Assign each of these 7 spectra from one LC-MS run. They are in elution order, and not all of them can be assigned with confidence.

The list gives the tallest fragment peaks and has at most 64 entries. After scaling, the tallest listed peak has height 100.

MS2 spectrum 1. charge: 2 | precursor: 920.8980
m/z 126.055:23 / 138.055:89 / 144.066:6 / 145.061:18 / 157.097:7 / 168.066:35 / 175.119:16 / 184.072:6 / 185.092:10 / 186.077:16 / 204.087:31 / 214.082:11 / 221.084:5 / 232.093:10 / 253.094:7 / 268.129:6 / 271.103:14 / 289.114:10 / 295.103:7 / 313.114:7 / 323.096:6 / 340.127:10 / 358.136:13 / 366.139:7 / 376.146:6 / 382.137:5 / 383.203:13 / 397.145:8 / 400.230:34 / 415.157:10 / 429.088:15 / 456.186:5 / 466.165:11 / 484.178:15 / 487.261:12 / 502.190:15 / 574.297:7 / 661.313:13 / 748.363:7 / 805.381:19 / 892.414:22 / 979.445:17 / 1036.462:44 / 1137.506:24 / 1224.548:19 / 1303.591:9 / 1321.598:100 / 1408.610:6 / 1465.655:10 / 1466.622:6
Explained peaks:
175.119  y1 +R
400.230  y4 +PGA
487.261  y5 +S
574.297  y6 +S
748.363  y8 +SS
805.381  y9 +G
892.414  y10 +S
979.445  y11 +S
1036.462  y12 +G
1137.506  y13 +T
1224.548  y14 +S
1321.598  y15 +P
1465.655  y17 +GS
145.061  b2 +SG
232.093  b3 +S
289.114  b4 +G
376.146  b5 +S
383.203  y4-NH3
1303.591  y15-H2O
214.082  b3-H2O
271.103  b4-H2O
358.136  b5-H2O
415.157  b6-H2O
502.190  b7-H2O
157.097  int SP-CO
185.092  int SP
Leading candidate: SGSGSGSPSTGSSGSSSSPGAR (confidence 99%)
PTMs: none | Elemental formula: C68H113N25O35 | Matched intensity: 58% | Protein's organism: Mus musculus | Precursor neutral mass: 1839.781 Da

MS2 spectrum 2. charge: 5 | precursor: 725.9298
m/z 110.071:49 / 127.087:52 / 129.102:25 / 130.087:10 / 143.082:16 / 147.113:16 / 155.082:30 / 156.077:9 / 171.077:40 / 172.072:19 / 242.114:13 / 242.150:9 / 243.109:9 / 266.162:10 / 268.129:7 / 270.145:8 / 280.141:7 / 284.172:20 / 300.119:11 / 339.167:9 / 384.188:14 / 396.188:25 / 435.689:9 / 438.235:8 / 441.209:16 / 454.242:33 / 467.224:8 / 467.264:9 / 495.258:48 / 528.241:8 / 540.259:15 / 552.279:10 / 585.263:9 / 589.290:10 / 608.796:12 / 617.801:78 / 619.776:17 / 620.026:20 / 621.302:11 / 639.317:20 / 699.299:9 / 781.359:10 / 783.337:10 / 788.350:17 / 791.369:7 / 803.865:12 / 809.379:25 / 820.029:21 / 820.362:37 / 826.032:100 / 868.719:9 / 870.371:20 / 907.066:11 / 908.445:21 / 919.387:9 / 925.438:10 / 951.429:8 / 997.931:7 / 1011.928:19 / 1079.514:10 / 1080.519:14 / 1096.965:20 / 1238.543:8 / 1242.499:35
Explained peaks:
147.113  y1 +K
284.172  y2 +H
454.242  y4 +P(ox)G
1080.519  y10
589.290  y11++ +P
617.801  y12++ +G
803.865  y16++
788.350  y24+++
1238.543  y25++ +P(ox)
826.032  y25+++
868.719  y27+++ +GA
155.082  b2 +GP
268.129  b3 +P(ox)
396.188  b5 +GA
495.258  b6 +V
552.279  b7 +G
809.379  b10 +SP(ox)G
908.445  b11 +V
1079.514  b13 +NG
129.102  y1-H2O
130.087  y1-NH3
266.162  y2-H2O
608.796  y12-H2O++
621.302  b8-H2O
791.369  b10-H2O
127.087  a2
467.264  a6
143.082  int P(ox)G-CO
171.077  int P(ox)G
172.072  int NG
242.114  int QP(ox)
243.109  int NGA
270.145  int P(ox)GV
300.119  int P(ox)GE
339.167  int PP(ox)GA
384.188  int P(ox)GVN
438.235  int PP(ox)GAV
441.209  int P(ox)GVNG
110.071  immonium H
Leading candidate: GPP(ox)GAVGSP(ox)GVNGAP(ox)GEAGRDGNP(ox)GSDGPP(ox)GRDGQP(ox)GHK (confidence 70%) / another sequence or form (confidence 30%)
Precursor neutral mass: 3624.613 Da

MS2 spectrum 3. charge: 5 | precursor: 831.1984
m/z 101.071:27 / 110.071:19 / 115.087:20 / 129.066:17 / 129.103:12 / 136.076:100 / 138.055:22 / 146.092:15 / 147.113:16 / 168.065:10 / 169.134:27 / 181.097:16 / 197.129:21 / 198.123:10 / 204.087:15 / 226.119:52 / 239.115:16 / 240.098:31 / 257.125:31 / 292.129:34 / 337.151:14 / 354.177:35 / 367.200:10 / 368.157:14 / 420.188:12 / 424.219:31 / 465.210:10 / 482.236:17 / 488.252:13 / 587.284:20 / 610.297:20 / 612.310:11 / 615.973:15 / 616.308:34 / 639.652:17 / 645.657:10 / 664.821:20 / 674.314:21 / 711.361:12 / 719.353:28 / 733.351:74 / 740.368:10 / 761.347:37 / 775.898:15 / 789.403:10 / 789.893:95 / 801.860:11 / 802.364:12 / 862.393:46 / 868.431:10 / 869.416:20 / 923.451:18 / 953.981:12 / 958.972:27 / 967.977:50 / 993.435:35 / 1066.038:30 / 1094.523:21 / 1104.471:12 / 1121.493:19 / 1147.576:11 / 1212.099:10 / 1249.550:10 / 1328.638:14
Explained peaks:
147.113  y1 +K
367.200  y3 +GY
424.219  y4 +G
587.284  y5 +Y
674.314  y6 +S
761.347  y7 +S
862.393  y8 +T
993.435  y9 +M
1121.493  y10 +Q
1249.550  y11 +Q
801.860  y14++ +PQQ
612.310  b5
740.368  b6 +Q
869.416  b7 +Q(deam)
1094.523  b9 +PQ
1328.638  b11 +PH
664.821  b11++
733.351  b12++ +H
789.893  b13++ +I
967.977  b17++
645.657  b17+++
1066.038  b19++ +PV
1147.576  b20++ +Y
129.103  y1-H2O
1104.471  y10-NH3
923.451  b16-H2O++
958.972  b17-H2O++
169.134  int PV-CO
197.129  int PV
198.123  int PQ-CO
226.119  int PQ
257.125  int QQ
292.129  int YQ
354.177  int QQP
420.188  int YQQ
482.236  int QQPQ
488.252  int PVYQ
610.297  int PQQQQ
616.308  int PVYQQ
101.071  immonium Q
110.071  immonium H
136.076  immonium Y
802.364  y14++ M+1
Leading candidate: RPTEQQQ(deam)PQPHHIPTSAPVYQQPQQQQMTSSYGGYK (confidence 50%) / RPTEQQQPQ(deam)PHHIPTSAPVYQQPQQQQMTSSYGGYK (confidence 45%)
These differ only in where the modification sits.
Protein's organism: Mus musculus | Precursor neutral mass: 4150.956 Da

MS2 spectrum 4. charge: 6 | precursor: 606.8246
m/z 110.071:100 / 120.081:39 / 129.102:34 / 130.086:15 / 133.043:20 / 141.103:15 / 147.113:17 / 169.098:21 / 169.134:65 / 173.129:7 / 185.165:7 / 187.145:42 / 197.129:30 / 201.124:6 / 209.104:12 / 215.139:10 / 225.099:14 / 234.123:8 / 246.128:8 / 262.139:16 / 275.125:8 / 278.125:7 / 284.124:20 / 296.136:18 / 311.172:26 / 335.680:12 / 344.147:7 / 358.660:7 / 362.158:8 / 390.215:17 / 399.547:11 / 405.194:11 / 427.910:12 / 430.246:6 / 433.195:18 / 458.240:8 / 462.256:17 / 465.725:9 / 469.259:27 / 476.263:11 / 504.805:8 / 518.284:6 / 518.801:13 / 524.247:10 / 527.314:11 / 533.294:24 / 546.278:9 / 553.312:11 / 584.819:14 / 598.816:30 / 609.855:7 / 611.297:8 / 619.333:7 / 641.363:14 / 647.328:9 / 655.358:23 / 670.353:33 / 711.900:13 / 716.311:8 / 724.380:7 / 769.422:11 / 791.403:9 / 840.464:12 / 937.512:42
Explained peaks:
147.113  y1 +K
262.139  y2 +D
462.256  y4 +SL
533.294  y5 +A
670.353  y6 +H
335.680  y6++
769.422  y7 +V
840.464  y8 +A
937.512  y9 +P
469.259  y9++
197.129  b2 +PV
311.172  b3 +N
458.240  b4 +F
518.801  b9++
598.816  b10++ +C(cam)
399.547  b10+++
655.358  b11++ +L
711.900  b12++ +L
129.102  y1-H2O
130.086  y1-NH3
169.134  a2
430.246  a4
141.103  int PA-CO
169.098  int PA
173.129  int LS-CO
187.145  int TL-CO
201.124  int LS
209.104  int HA
215.139  int TL
225.099  int SH
275.125  int HH
278.125  int ASH-H2O
284.124  int PAD
296.136  int ASH
344.147  int SHH-H2O
362.158  int SHH
390.215  int NFK
433.195  int ASHH
476.263  int PAVHA
110.071  immonium H
120.081  immonium F
133.043  immonium C(cam)
Leading candidate: PVNFKLLSHC(cam)LLVTLASHHPADFTPAVHASLDK (confidence 90%)
PTMs: carbamidomethylation on C10 | Elemental formula: C166H259N45O45S | Matched intensity: 82% | Precursor neutral mass: 3634.904 Da

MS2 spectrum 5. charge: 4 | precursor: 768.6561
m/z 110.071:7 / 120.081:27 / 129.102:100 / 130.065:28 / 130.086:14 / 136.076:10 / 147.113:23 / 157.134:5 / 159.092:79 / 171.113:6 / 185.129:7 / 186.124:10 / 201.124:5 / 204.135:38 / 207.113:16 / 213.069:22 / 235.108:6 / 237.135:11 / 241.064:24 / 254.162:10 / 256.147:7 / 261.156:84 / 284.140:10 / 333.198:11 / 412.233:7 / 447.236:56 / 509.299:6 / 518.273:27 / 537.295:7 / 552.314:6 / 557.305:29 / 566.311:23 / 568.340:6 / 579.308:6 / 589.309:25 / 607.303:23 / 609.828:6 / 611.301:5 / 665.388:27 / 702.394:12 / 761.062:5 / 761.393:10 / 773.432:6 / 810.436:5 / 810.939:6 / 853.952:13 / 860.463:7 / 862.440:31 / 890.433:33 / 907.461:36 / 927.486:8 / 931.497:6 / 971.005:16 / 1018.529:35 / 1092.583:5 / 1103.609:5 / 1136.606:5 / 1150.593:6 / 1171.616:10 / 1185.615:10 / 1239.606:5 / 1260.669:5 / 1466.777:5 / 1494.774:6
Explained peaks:
147.113  y1 +K
204.135  y2 +G
261.156  y3 +G
447.236  y4 +W
518.273  y5 +A
589.309  y6 +A
702.394  y7 +L
773.432  y8 +A
860.463  y9 +S
931.497  y10 +A
810.436  y16++
853.952  y17++ +S
927.486  y18++ +F
971.005  y19++ +S
241.064  b2 +C(pyrocam)P
607.303  b5 +LPR
890.433  b7 +PW
1018.529  b8 +K
566.311  b9++ +L
609.828  b10++ +S
1185.615  b21++
129.102  y1-H2O
130.086  y1-NH3
186.124  y2-H2O
557.305  b9-H2O++
213.069  a2
579.308  a5
862.440  a7
157.134  int AL-CO
185.129  int AL
201.124  int LS
207.113  int SF-CO
235.108  int SF
254.162  int PR
284.140  int PW
412.233  int PWK
537.295  int PRPW
665.388  int PRPWK
120.081  immonium F
136.076  immonium Y
159.092  immonium W
810.939  y16++ M+1
Leading candidate: C(pyrocam)PLPRPWKLSFSYGRALQASALAAWGGK (confidence 75%) / another sequence or form (confidence 25%)
Precursor neutral mass: 3070.595 Da

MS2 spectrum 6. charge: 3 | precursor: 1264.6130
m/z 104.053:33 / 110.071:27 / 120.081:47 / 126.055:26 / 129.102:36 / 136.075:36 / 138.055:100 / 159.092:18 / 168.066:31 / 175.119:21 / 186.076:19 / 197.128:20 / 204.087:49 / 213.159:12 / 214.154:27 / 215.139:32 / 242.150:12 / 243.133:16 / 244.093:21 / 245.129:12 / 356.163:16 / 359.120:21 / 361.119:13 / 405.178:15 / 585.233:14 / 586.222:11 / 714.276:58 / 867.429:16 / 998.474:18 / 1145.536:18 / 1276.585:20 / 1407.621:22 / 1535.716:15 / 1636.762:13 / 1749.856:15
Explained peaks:
175.119  y1 +R
867.429  y8
998.474  y9 +M
1145.536  y10 +F
1276.585  y11 +M
1407.621  y12 +M
1535.716  y13 +K
1636.762  y14 +T
1749.856  y15 +L
242.150  b2 +QL
356.163  b3-NH3
585.233  b5-H2O
586.222  b5-NH3
714.276  b6-H2O
214.154  a2
197.128  int TI-H2O
213.159  int VL
215.139  int TI
245.129  int LM
104.053  immonium M
120.081  immonium F
136.075  immonium Y
Leading candidate: QLMDN(deam)EVLMAFTSYATIILTKMMFMSSATAFQR (confidence 75%) / Q(deam)LMDNEVLMAFTSYATIILTKMMFMSSATAFQR (confidence 10%)
Protein's organism: Mus musculus | Precursor neutral mass: 3790.817 Da

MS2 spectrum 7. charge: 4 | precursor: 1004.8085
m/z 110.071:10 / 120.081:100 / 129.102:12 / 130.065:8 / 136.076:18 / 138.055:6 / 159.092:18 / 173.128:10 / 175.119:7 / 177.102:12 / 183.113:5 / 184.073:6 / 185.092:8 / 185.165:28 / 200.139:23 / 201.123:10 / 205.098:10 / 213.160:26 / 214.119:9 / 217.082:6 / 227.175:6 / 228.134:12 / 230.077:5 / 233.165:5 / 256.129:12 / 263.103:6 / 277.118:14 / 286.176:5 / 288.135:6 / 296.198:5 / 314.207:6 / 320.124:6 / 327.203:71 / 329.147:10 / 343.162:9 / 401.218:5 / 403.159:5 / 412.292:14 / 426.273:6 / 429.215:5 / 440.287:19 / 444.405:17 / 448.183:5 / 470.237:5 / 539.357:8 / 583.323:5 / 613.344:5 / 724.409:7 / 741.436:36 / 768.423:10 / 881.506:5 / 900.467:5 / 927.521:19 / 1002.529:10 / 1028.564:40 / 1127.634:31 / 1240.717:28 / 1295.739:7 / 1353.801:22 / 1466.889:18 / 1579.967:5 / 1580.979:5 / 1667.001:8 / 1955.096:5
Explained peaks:
741.436  y6
927.521  y7 +W
1127.634  y9 +VT
1240.717  y10 +L
1353.801  y11 +L
1466.889  y12 +L
1579.967  y13 +I
1667.001  y14 +S
213.160  b2 +IV
327.203  b3 +N
440.287  b4 +I
539.357  b5 +V
768.423  b7 +ND
881.506  b8 +I
129.102  y1-H2O
724.409  y6-NH3
185.165  a2
412.292  a4
173.128  int TV-CO
177.102  int FG-CO
183.113  int TV-H2O
200.139  int NI-CO
201.123  int TV
205.098  int FG
214.119  int VN
217.082  int DT
227.175  int IL
228.134  int NI
230.077  int ND
263.103  int FD
286.176  int TAI
288.135  int TW
296.198  int SIL-H2O
314.207  int SIL
320.124  int GFD
329.147  int VND
343.162  int NDI
401.218  int ITW
426.273  int VNIV
120.081  immonium F
159.092  immonium W
1580.979  y13 M+1
Leading candidate: IVNIVNDIFGAGFDTVTTAITWSILLLVTWPNVQRK picked at isotope +1 (confidence 90%)
PTMs: none | Elemental formula: C188H296N46O51 | Matched intensity: 76% | Protein's organism: Mus musculus | Precursor neutral mass: 4015.205 Da (M+1 peak)

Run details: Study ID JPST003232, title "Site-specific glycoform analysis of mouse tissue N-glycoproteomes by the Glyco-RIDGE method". Taxonomy: Mus musculus. Recorded for this sample: material: liver. The proteins had been digested by trypsin. Acquired on LTQ Orbitrap Velos.